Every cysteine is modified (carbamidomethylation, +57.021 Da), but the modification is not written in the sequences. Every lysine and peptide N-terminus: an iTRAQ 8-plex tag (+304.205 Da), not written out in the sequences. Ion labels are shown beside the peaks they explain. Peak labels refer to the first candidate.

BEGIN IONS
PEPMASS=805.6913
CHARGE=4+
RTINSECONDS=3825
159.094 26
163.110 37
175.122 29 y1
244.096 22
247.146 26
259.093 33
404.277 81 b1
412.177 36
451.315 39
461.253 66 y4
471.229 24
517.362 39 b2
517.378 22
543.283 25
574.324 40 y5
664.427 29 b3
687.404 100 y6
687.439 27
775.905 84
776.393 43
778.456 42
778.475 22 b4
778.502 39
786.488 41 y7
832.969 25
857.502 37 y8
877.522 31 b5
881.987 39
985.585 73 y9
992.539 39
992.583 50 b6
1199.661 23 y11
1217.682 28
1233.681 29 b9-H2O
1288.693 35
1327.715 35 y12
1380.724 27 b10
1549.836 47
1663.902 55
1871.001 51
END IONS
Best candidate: VLFNVDSTAEATNIIQDVQAVLISAQR (99%)
Elemental formula: C134[13C]7H235N38[15N]O46 | Precursor error: -2.9 ppm | Bond coverage: 16 of 26 | Source protein: Protein TPLATE (Ahy_A06g029800, A0A445CUA8) | Residues: 622-648 | Neutral mass: 3218.736 Da | Order not shown by the fragments: S7-E10, A11-I15, D17-V18, S24-Q26

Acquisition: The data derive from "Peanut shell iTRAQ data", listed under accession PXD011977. The sample analysed here came from Arachis hypogaea. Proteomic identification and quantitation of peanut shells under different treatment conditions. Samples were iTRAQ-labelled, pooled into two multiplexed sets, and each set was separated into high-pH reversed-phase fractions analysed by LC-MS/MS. Sample details: run type: fraction series; material: shell; extract: high-pH reversed-phase peptide fraction; itraq channels: mixed treatment conditions. The digest was prepared with trypsin. Measured on TripleTOF 5600.